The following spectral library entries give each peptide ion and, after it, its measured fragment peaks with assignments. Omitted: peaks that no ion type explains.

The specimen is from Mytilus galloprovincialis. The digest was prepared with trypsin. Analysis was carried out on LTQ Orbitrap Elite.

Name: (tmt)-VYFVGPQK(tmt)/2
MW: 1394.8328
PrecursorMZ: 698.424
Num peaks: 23
101.071 2 imm. Q
120.081 7 imm. F
136.076 7 imm. Y
230.170 100 tag ion
301.244 29 a1
329.239 35 b1
376.276 16 y1
444.259 2 y6-17^2
464.306 9 a2
487.307 3 y2-17
492.302 37 b2
504.334 3 y2
601.387 19 y3
611.376 14 a3
639.370 33 b3
658.408 41 y4
710.442 3 a4
738.438 10 b4
757.477 13 y5
795.459 12 b5
904.547 8 y6
1067.601 6 y7
1395.838 7 precursor
Conf.: high

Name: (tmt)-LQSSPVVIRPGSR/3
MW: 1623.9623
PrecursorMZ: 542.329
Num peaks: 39
101.070 23 imm. Q
112.087 11 imm. R-17
169.133 23 internal PV-28
175.119 39 y1
197.129 18 internal PV
198.088 8 internal QS-18
216.098 12 internal QS
230.170 85 tag ion
296.197 10 internal PVV
315.259 26 a1
343.254 39 b1
398.215 9 y4-18
399.199 41 y4-17
416.225 82 y4
471.313 42 b2
530.350 12 a3
534.322 9 y10^2
540.335 19 b3-18
555.300 28 y5-17
558.345 44 b3
617.381 19 a4
627.367 25 b4-18
645.376 100 b4
668.384 67 y6-17
767.452 73 y7-17
813.500 20 a6
841.500 38 b6
866.520 40 y8-17
940.565 10 b7
963.575 65 y9-17
980.603 21 y9
1050.604 19 y10-17
1067.627 7 y10
1137.641 20 y11-17
1154.659 26 y11
1265.700 9 y12-17
1266.694 10 y12-17 M+1
1282.722 26 y12
1624.971 23 precursor
Conf.: high

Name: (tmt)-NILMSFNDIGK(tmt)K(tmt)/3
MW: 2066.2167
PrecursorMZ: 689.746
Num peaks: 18
120.080 19 imm. F
230.170 100 tag ion
316.218 13 a1
344.213 49 b1
376.275 19 y1
429.302 23 a2
457.297 33 b2
542.387 4 a3
570.380 34 b3
701.424 13 b4
733.529 4 y2
770.440 5 b5-18
788.455 12 b5
790.553 10 y3
903.629 19 y4
1018.666 5 y5
1164.593 11 b8
1366.797 4 y8
Conf.: high

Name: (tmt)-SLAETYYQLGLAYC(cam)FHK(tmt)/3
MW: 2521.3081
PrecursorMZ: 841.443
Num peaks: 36
101.070 6 imm. Q
110.071 8 imm. H
120.081 6 imm. F
133.043 3 imm. C(cam)
136.075 100 imm. Y
143.118 3 internal LG-28
171.113 4 internal LG
230.170 35 tag ion
242.150 5 internal QL
257.171 3 y2^2
292.129 7 internal YQ
299.172 3 internal QLG
317.202 8 b1
376.276 30 y1
402.291 3 a2
430.286 12 b2
501.323 17 b3
513.335 27 y2
602.371 7 a4
630.366 36 b4
660.402 16 y3
703.417 7 a5
713.403 23 b5-18
731.414 70 b5
820.433 14 y4
866.481 16 a6
876.466 12 b6-18
894.477 52 b6
983.496 11 y5
1029.546 6 a7
1054.532 10 y6
1057.541 26 b7
1157.600 4 a8
1185.599 12 b8
1224.631 5 y8
1355.702 3 b10
Conf.: high

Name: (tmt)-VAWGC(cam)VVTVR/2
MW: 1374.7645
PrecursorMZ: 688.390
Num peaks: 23
133.043 7 imm. C(cam)
158.092 5 y1-17
175.119 35 y1
230.170 100 tag ion
257.161 6 y2-17
274.187 6 y2
301.244 22 a1
317.127 4 internal GC(cam)V
329.239 24 b1
400.276 22 b2
404.138 4 internal WGC(cam)
474.303 4 y4
475.175 5 internal AWGC(cam)
573.367 4 y5
586.352 4 b3
643.376 16 b4
775.411 10 a5
790.422 16 y7
803.408 29 b5
874.475 6 a6
902.469 11 b6
976.492 6 y8
1047.542 19 y9
Conf.: high